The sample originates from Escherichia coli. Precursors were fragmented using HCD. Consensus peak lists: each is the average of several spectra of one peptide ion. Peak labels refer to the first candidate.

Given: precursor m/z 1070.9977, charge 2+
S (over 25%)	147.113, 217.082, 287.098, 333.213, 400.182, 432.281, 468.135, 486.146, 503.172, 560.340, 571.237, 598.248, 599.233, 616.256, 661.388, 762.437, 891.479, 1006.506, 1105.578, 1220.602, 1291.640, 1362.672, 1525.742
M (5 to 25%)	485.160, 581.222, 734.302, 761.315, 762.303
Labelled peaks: 147.113: y1, 333.213: y3, 432.281: y4, 560.340: y6, 661.388: y7, 762.437: y8, 891.479: y9, 1006.506: y10, 1105.578: y11, 1220.602: y12, 1291.640: y13, 1362.672: y14, 1525.742: y15, 217.082: b2, 503.172: b5, 616.256: b6, 485.160: b5-H2O, 486.146: b5-NH3, 598.248: b6-H2O, 599.233: b6-NH3, 761.315: b7-H2O, 287.098: int(N[Deamidated]GN), 400.182: int(N[Deamidated]GNL)
Proposed peptide: DTN[Deamidated]GNLYAADVN[Deamidated]ETTGAVSVK (high); else DTNGN[Deamidated]LYAADVN[Deamidated]ETTGAVSVK (very low)
Modified residues: deamidation on N3 and deamidation on N12
Formula: C89H141N23O38
Bonds covered: 15 of 20
Protein: Flagellin (fliC, P04949)
Species: Escherichia coli